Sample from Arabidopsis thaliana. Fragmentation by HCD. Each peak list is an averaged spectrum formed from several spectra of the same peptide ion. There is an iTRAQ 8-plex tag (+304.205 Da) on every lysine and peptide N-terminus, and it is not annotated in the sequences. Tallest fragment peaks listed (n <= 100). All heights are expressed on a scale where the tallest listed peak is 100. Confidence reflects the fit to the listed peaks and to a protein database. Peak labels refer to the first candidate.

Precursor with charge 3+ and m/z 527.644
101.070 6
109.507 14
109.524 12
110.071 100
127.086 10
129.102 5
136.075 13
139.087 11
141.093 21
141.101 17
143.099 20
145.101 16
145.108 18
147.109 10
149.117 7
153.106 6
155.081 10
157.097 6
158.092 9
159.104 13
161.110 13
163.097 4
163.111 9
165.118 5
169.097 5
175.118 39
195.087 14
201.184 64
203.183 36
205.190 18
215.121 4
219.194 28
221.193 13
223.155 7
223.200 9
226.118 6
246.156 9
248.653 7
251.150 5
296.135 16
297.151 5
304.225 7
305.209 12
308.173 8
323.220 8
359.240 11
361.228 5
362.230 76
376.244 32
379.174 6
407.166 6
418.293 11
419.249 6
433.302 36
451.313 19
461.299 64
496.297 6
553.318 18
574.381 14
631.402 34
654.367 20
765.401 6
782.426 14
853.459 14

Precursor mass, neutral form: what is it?
1579.910 Da = 3 × (m/z − 1.00728).

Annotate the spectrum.
110.071 [imm. H]; 362.230 [b1+]; 461.299 [b2+]; 175.118 [y1+]; 433.302 [a2+]; 631.402 [b4+]; 654.367 [y6+]; 553.318 [y5+]; 141.101 [PA-CO internal]; 296.135 [TGH internal]; 853.459 [y8+]; 195.087 [GH internal]; 574.381 [b3+]; 782.426 [y7+]; 305.209 [intact tag]; 359.240 [y3+]; 155.081 [GP internal]; 127.086 [GP-CO internal]; 158.092 [y1-NH3+]; 246.156 [y2+]; 308.173 [GHI internal]; 248.653 [y4++]; 223.155 [HI-CO internal]; 226.118 [GPA internal]; 101.070 [imm. Q]; 496.297 [y4+]; 765.401 [y7-NH3+]; 169.097 [PA internal]; 297.151 [PAQ internal]; 251.150 [HI internal]

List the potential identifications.
GVLGPAQTGHIAR 99%

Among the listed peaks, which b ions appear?
b1, b2, b3 and b4.

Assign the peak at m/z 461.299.
mz=461.299; ion=b2+; description=the first 2 residues (GV), charge 1+

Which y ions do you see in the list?
y1, y2, y3, y4, y5, y6, y7 and y8.